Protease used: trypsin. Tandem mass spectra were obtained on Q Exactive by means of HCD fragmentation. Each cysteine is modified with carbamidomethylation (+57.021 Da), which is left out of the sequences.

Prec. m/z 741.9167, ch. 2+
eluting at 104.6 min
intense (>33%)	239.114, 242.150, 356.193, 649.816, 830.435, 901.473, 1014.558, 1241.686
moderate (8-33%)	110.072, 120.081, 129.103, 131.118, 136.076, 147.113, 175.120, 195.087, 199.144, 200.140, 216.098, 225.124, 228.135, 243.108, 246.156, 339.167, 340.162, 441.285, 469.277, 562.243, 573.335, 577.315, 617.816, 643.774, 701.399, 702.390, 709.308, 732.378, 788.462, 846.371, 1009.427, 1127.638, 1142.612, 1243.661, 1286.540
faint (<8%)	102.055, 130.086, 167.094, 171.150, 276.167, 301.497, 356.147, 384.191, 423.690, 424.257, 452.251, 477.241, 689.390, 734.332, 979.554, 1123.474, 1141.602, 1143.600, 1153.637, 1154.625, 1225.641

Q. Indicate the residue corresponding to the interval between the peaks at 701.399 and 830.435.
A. Between the peaks lies a gap of 129.036, matching glutamate (E), for which the residue mass is 129.043.

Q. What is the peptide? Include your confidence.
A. IQNILAEQPTVTR
Assignment confidence: high, 99%

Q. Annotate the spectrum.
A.
102.055	imm. E
175.120	y1
200.140	int(NI-CO)
225.124	b2-NH3
228.135	int(NI)
242.150	b2
243.108	int(QN)
276.167	y2
339.167	b3-NH3
356.193	b3
441.285	a4
452.251	b4-NH3
469.277	b4
573.335	y5
701.399	y6
830.435	y7
901.473	y8
1014.558	y9
1127.638	y10
1241.686	y11

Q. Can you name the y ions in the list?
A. y1, y2, y5, y6, y7, y8, y9, y10 and y11.

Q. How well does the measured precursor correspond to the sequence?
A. The expected m/z is 741.9174, making the error -0.9 ppm.